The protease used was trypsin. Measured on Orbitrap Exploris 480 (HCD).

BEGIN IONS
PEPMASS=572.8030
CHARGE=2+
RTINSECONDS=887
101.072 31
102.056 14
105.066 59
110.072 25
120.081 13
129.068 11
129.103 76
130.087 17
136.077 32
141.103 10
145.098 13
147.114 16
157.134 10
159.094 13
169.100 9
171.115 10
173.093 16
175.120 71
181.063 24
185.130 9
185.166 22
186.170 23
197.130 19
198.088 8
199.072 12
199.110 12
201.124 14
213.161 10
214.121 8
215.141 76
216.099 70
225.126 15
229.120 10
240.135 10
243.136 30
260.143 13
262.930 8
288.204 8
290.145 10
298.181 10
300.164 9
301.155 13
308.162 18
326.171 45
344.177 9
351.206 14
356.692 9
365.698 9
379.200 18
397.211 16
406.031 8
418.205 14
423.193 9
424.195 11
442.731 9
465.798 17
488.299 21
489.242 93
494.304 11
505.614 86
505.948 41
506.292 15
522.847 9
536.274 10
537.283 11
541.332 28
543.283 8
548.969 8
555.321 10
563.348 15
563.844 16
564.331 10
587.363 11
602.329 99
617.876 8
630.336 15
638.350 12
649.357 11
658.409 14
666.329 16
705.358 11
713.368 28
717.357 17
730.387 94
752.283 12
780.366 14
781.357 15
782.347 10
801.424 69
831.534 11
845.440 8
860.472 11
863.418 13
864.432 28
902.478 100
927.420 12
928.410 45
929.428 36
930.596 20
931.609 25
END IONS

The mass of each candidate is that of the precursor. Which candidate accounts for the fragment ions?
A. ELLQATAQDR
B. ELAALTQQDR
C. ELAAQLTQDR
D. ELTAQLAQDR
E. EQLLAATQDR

The answer is D.

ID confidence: 99%
Ion assignments:
101.072 → immonium Q
102.056 → a1
175.120 → y1
215.141 → a2
225.126 → b2-18
243.136 → b2
290.145 → y2
326.171 → b3-18
344.177 → b3
356.692 → y6-18^2
365.698 → y6^2
397.211 → b4-18
418.205 → y3
442.731 → y8-18^2
489.242 → y4
543.283 → b5
602.329 → y5
638.350 → b6-18
713.368 → y6-17
730.387 → y6
801.424 → y7
902.478 → y8